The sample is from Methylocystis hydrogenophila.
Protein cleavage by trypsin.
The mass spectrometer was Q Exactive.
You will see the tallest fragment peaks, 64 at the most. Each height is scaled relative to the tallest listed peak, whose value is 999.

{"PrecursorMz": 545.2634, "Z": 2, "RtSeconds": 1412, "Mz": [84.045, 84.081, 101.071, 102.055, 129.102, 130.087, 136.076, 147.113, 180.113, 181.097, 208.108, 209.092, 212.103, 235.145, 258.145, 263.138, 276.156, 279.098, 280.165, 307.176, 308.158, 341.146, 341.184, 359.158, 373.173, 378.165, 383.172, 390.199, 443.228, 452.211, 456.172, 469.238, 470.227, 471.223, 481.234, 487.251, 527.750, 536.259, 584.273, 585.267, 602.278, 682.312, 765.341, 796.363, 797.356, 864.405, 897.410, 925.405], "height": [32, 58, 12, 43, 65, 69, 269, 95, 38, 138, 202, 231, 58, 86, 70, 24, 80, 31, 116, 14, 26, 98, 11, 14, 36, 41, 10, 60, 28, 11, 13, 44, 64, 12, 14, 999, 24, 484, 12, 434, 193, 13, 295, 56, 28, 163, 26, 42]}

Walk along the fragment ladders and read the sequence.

The uncharged mass of the precursor at m/z 545.2634 (2+) is 1088.512 Da.

The y series goes from the C-terminus, and its starting value is water plus a proton (19.018):
y1 147.113: +128.095 = K
y2 276.156: +129.043 = E
y3 390.199: +114.043 = N
y4 487.251: +97.052 = P
y5 602.278: +115.027 = D
y6 765.341: +163.063 = Y
y7 864.405: +99.064 = V
Gap between the last y ion and the whole peptide (MH+): 225.11 = tentatively P + Q, order unknown

Reading, N- to C-terminus: [225.11]VYDPNEK (unresolved stretches are given as masses).

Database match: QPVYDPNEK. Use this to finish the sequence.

QP accounts for the 225.11 gap (calc. 225.111).
Calculated mass 1088.514 Da; observed 1088.512 Da.

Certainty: 0.99
Peak assignments: 84.045 (imm E-H2O); 84.081 (imm K-NH3); 101.071 (a1); 102.055 (imm E); 129.102 (y1-H2O); 130.087 (y1-NH3); 136.076 (imm Y); 147.113 (y1); 208.108 (b2-H2O); 209.092 (b2-NH3); 212.103 (internal PN); 235.145 (internal VY-CO); 258.145 (y2-H2O); 263.138 (internal VY); 276.156 (y2); 279.098 (internal YD); 307.176 (b3-H2O); 308.158 (b3-NH3); 341.146 (internal PNE); 373.173 (y3-NH3); 378.165 (internal VYD); 383.172 (y6^2); 390.199 (y3); 456.172 (internal DPNE); 469.238 (y4-H2O); 470.227 (y4-NH3); 471.223 (b4-NH3); 481.234 (y8^2); 487.251 (y4); 536.259 (p-H2O^2); 584.273 (y5-H2O); 585.267 (b5-H2O); 602.278 (y5); 682.312 (b6-H2O); 765.341 (y6); 796.363 (b7-H2O); 864.405 (y7); 925.405 (b8-H2O)